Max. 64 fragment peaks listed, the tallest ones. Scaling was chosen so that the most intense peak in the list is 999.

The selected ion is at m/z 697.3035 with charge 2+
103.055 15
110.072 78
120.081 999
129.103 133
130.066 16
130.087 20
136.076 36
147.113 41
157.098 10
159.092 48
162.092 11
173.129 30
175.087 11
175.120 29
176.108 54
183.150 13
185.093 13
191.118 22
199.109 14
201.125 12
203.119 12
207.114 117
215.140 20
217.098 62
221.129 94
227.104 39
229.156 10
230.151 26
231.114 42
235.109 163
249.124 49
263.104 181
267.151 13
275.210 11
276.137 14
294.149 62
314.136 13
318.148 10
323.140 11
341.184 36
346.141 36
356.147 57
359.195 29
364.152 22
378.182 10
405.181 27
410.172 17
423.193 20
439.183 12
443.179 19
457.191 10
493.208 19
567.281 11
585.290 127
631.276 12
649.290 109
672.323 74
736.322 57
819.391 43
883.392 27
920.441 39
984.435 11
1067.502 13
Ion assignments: 147.113 -> y1 +K | 294.149 -> y2 +M(ox) | 423.193 -> y3 +E | 649.290 -> y5 +PE | 736.322 -> y6 +S | 883.392 -> y7 +F | 984.435 -> y8 +T | 263.104 -> b2 +FD | 410.172 -> b3 +F | 129.103 -> y1-H2O | 130.087 -> y1-NH3 | 230.151 -> y2-CH4SO | 276.137 -> y2-H2O | 359.195 -> y3-CH4SO | 405.181 -> y3-H2O | 585.290 -> y5-CH4SO | 631.276 -> y5-H2O | 672.323 -> y6-CH4SO | 819.391 -> y7-CH4SO | 920.441 -> y8-CH4SO | 1067.502 -> y9-CH4SO | 493.208 -> b4-H2O | 235.109 -> a2 | 157.098 -> int. SP-CO | 185.093 -> int. SP | 199.109 -> int. PE-CO | 221.129 -> int. FT-CO | 227.104 -> int. PE | 231.114 -> int. FT-H2O | 249.124 -> int. FT | 314.136 -> int. SPE | 346.141 -> int. DFT-H2O | 356.147 -> int. PEE | 364.152 -> int. DFT | 443.179 -> int. SPEE | 120.081 -> imm F
Match: FDFTFSPEEM(ox)K
Confidence: 99%
Other contenders: none found
PTMs: oxidation on M10
Error: +1.2 ppm
Explained intensity: 79%
Protein: Aldo-keto reductase family 1 member A1 (AKR1A1, P14550)

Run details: Source species: Homo sapiens. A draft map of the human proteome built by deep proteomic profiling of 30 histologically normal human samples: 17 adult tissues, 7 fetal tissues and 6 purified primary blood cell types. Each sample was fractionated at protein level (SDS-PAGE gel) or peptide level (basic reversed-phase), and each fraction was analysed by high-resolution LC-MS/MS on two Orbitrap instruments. Experimental condition: clinical group: histologically normal; time: adult; material: B cells; extract: basic reversed-phase peptide fractionation; method: basic reversed-phase fractionation, LTQ Orbitrap Velos; fraction: 21. Ion dissociation was performed by HCD.